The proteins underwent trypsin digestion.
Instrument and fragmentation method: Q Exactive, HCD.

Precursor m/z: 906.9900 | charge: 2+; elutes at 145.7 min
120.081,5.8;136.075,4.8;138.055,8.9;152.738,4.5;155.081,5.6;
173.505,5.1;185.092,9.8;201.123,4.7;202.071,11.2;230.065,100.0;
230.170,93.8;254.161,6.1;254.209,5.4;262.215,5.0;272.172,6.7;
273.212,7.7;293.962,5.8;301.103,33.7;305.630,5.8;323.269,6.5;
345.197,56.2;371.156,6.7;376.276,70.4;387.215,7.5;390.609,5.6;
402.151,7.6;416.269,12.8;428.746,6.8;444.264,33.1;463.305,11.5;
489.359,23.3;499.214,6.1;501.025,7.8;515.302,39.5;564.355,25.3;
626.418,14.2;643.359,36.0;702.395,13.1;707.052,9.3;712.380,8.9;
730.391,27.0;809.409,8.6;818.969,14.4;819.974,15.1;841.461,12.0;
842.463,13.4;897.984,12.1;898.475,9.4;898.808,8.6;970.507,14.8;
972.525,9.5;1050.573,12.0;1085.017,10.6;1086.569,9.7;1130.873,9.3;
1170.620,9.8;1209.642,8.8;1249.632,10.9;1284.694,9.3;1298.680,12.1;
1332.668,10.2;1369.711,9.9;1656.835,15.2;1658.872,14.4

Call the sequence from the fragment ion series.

Taking the precursor at m/z 906.9900 with its charge of 2+, we get a neutral mass of 1811.965 Da.

y series, read from the C-terminus, beginning at water plus a proton (19.018):
y1 376.276: +357.258 = K(+229.16)
y2 463.305: +87.029 = S
y3 564.355: +101.050 = T
y5 841.461: +277.106 = a mass that would fit N + Y
y6 970.507: +129.046 = E
y8 1170.620: +200.113 = a mass that would fit L/I + S, or T + V
y9 1298.680: +128.060 = Q
y10 1369.711: +71.031 = A
Taking the last y ion from MH+ leaves 443.26 = a mass that would fit D + V, after taking off the terminal +229.16

b series, read from the N-terminus, beginning at a proton (1.007):
b1 345.197: +344.190 = D with the terminal +229.16
b2 444.264: +99.067 = V
b3 515.302: +71.038 = A
b4 643.359: +128.057 = Q
b5 730.391: +87.032 = S
b7 972.525: +242.134 = a mass that would fit E + L/I
b8 1086.569: +114.044 = N
b9 1249.632: +163.063 = Y
From the end of the b ladder to the whole peptide (MH+, less water): 545.33 = an unresolved gap

Across the two ladders, b 730.391 to the complement of y 970.507: 113.08 = L/I

The match is [TMT6plex]-DVAQSLENYTSK[TMT6plex] (calculated mass 1811.967 Da). Note that the steps do not separate L from I.

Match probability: 99%
Peak labels:
230.170: intact tag
376.276: y1
345.197: b1
515.302: b3
643.359: b4
444.264: b2
730.391: b5
564.355: y3
970.507: y6
702.395: a5
416.269: a2
1298.680: y9
897.984: precursor-H2O²⁺
841.461: y5
463.305: y2
1249.632: b9
1332.668: b10-H2O
1369.711: y10
1170.620: y8
1086.569: b8
972.525: b7
898.475: precursor-NH3²⁺
712.380: b5-H2O
136.075: imm. Y
201.123: int SL